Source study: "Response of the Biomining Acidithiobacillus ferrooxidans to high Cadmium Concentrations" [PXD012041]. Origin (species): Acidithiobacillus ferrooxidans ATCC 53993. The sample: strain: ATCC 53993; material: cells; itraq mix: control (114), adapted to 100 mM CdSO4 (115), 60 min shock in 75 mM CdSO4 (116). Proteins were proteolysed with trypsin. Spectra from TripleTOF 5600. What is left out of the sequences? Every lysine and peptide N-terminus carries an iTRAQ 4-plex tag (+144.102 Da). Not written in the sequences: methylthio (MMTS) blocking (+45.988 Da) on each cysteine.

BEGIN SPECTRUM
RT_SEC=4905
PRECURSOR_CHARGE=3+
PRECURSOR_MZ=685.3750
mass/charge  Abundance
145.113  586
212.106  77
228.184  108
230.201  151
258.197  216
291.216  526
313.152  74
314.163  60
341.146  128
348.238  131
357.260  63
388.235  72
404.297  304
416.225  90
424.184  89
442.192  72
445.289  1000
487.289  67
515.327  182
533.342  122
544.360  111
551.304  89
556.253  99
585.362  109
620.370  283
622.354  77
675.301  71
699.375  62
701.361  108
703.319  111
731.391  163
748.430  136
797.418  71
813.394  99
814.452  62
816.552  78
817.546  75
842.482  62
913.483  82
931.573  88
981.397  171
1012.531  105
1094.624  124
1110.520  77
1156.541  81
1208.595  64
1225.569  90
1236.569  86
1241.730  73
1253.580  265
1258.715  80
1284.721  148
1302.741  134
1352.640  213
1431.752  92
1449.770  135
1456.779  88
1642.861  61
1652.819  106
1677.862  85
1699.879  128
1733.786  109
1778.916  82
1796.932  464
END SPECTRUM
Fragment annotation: 291.216 [y1]; 348.238 [y2]; 445.289 [y3]; 544.360 [y4]; 816.552 [y5]; 931.573 [y6]; 1094.624 [y7]; 1241.730 [y8]; 1456.779 [y10]; 1642.861 [y12]; 1699.879 [y13]; 1796.932 [y14]; 258.197 [b1]; 699.375 [b6]; 1778.916 [y14-H2O]; 230.201 [a1]; 341.146 [int PGGE]; 442.192 [int PGGET]
Possible sequences:
* IPGGETNFYDKVPGK: 99%
Modified residues: only the fixed ones
Intensity explained: 39%
Backbone bonds with an ion: 13 of 14
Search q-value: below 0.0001
Residues the ladder does not order: G4-E5